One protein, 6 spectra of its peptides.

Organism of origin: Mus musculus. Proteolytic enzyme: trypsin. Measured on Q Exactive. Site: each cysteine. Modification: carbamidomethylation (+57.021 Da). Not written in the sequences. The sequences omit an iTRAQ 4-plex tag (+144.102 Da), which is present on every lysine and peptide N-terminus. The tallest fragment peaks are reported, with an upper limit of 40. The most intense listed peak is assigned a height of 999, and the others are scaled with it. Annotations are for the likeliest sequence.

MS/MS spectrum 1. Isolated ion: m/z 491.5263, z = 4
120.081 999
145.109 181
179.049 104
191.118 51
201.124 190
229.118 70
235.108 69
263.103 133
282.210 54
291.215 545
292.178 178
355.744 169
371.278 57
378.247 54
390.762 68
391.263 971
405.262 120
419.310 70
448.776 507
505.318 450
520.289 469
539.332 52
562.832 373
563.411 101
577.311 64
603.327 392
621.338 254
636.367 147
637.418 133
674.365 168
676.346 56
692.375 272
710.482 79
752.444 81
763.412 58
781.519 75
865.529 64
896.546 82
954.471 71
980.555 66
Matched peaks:
  291.22 y1 +K
  563.41 y2 +K
  282.21 y2++
  710.48 y3 +F
  355.74 y3++
  781.52 y4 +A
  391.26 y4++
  896.55 y5 +D
  448.78 y5++
  505.32 y6++ +L
  562.83 y7++ +D
  636.37 y8++ +F
  292.18 b1 +F
  405.26 b2 +L
  520.29 b3 +D
  621.34 b4 +T
  692.38 b5 +A
  954.47 b7 +FD
  603.33 b4-H2O
  674.37 b5-H2O
  201.12 internal LD-CO
  229.12 internal LD
  235.11 internal FD-CO
  263.10 internal FD
  120.08 imm(F)
  145.11 cleaved tag
Possible peptides:
  FLDTAFDLDAFKK	0.99

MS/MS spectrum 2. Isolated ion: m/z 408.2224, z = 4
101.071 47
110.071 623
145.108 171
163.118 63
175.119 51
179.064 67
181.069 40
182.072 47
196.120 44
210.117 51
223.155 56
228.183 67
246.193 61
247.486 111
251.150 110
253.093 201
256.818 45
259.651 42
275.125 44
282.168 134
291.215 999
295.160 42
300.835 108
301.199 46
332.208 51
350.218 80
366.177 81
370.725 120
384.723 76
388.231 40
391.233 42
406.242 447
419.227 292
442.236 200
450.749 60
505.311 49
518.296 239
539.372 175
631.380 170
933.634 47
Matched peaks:
  291.22 y1 +K
  406.24 y2 +D
  505.31 y3 +V
  282.17 b1 +H
  419.23 b2 +H
  210.12 b2++
  518.30 b3 +V
  259.65 b3++
  631.38 b4 +L
  384.72 b5++ +H
  256.82 b5+++
  442.24 b6++ +D
  295.16 b6+++
  388.23 y2-H2O
  391.23 a2
  223.16 internal LH-CO
  251.15 internal LH
  253.09 internal HD
  350.22 internal HVL
  366.18 internal LHD
  101.07 imm(Q)
  110.07 imm(H)
  145.11 cleaved tag
Possible peptides:
  HHVLHDQNVDK	0.99

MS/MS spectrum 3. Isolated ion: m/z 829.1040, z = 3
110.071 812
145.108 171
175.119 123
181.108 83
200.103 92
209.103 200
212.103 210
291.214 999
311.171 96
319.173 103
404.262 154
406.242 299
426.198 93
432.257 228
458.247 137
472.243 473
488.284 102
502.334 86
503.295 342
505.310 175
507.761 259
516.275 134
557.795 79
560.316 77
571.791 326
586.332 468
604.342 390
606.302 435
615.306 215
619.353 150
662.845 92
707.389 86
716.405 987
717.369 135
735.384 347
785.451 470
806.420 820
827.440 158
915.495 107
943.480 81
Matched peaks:
  291.21 y1 +K
  406.24 y2 +D
  505.31 y3 +V
  619.35 y4 +N
  716.41 y5 +P
  915.50 y7 +AQ
  319.17 b2 +SS
  432.26 b3 +L
  503.30 b4 +A
  604.34 b5 +T
  735.38 b6 +M
  806.42 b7 +A
  943.48 b8 +H
  472.24 b8++
  507.76 b9++ +A
  571.79 b10++ +Q
  615.31 b11++ +S
  488.28 y3-NH3
  827.44 y6-NH3
  586.33 b5-H2O
  717.37 b6-H2O
  606.30 b11-H2O++
  662.85 b12-H2O++
  404.26 a3
  707.39 a6
  181.11 internal AH-CO
  200.10 internal AQ
  209.10 internal AH
  212.10 internal PN
  311.17 internal PNV
  426.20 internal EAQP
  110.07 imm(H)
  145.11 cleaved tag
Possible peptides:
  SSLATMAHAQSLVEAQPNVDK	0.99

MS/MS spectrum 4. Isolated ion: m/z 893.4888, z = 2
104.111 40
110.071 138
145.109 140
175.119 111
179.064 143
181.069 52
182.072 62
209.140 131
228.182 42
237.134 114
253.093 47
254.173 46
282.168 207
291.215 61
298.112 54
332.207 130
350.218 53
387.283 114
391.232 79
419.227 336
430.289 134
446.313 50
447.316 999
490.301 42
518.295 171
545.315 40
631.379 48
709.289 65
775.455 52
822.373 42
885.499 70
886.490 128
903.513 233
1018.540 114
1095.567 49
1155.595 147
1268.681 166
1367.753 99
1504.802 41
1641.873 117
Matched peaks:
  175.12 y1 +R
  447.32 y2 +K
  775.46 y5 +NVD
  903.51 y6 +Q
  1018.54 y7 +D
  1155.60 y8 +H
  1268.68 y9 +L
  1367.75 y10 +V
  1504.80 y11 +H
  282.17 b1 +H
  419.23 b2 +H
  518.30 b3 +V
  631.38 b4 +L
  430.29 y2-NH3
  545.32 y3-NH3
  885.50 y6-H2O
  886.49 y6-NH3
  254.17 a1
  391.23 a2
  490.30 a3
  209.14 internal HV-CO
  237.13 internal HV
  253.09 internal HD
  350.22 internal HVL
  110.07 imm(H)
  145.11 cleaved tag
Possible peptides:
  HHVLHDQNVDKR	0.99

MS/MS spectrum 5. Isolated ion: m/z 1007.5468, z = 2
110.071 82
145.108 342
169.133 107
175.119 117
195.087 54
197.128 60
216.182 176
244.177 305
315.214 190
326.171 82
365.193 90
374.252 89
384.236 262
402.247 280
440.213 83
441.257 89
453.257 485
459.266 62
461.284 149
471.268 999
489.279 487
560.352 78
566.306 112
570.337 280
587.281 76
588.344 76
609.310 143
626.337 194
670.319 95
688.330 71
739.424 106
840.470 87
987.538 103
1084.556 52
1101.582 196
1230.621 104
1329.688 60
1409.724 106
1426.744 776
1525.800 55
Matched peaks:
  175.12 y1 +R
  626.34 y6
  739.42 y7 +I
  840.47 y8 +T
  987.54 y9 +F
  1101.58 y10 +N
  1230.62 y11 +E
  1329.69 y12 +V
  1426.74 y13 +P
  244.18 b1 +V
  315.21 b2 +A
  402.25 b3 +S
  489.28 b4 +S
  588.34 b5 +V
  1525.80 b13
  609.31 y6-NH3
  1084.56 y10-NH3
  1409.72 y13-NH3
  384.24 b3-H2O
  471.27 b4-H2O
  570.34 b5-H2O
  216.18 a1
  374.25 a3
  461.28 a4
  560.35 a5
  169.13 internal VP-CO
  195.09 internal HG
  197.13 internal VP
  326.17 internal PVE
  365.19 internal IHGG
  440.21 internal PVEN
  587.28 internal PVENF
  688.33 internal PVENFT
  110.07 imm(H)
  145.11 cleaved tag
Possible peptides:
  VASSVPVENFTIHGGLSR	0.99

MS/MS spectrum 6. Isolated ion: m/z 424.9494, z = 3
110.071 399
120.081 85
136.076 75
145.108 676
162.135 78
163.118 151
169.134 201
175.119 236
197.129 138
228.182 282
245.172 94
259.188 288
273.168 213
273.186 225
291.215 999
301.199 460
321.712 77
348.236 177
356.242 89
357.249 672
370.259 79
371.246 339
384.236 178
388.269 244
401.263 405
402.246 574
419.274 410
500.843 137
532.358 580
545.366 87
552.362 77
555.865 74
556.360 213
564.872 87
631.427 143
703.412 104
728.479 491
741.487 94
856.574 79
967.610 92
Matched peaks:
  291.22 y1 +K
  419.27 y2 +Q
  532.36 y3 +L
  631.43 y4 +V
  728.48 y5 +P
  500.84 y6++ +K
  273.17 b1 +Q
  545.37 b2 +K
  273.19 b2++
  321.71 b3++ +P
  741.49 b4 +V
  371.25 b4++
  401.26 y2-H2O
  402.25 y2-NH3
  245.17 a1
  169.13 internal PV-CO
  197.13 internal PV
  370.26 internal KP
  145.11 cleaved tag
Possible peptides:
  QKPVLQK	0.99

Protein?
2-oxoglutarate dehydrogenase complex component E1 (Ogdh, Q60597).

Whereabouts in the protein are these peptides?
SSLATMAHAQSLVEAQPNVDK (102-122), QKPVLQK (533-539), VASSVPVENFTIHGGLSR (620-637), HHVLHDQNVDK (687-697), HHVLHDQNVDKR (687-698), FLDTAFDLDAFKK (1009-1021).

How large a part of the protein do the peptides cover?
The peptides cover 71 of the 1023 residues, i.e. 7%.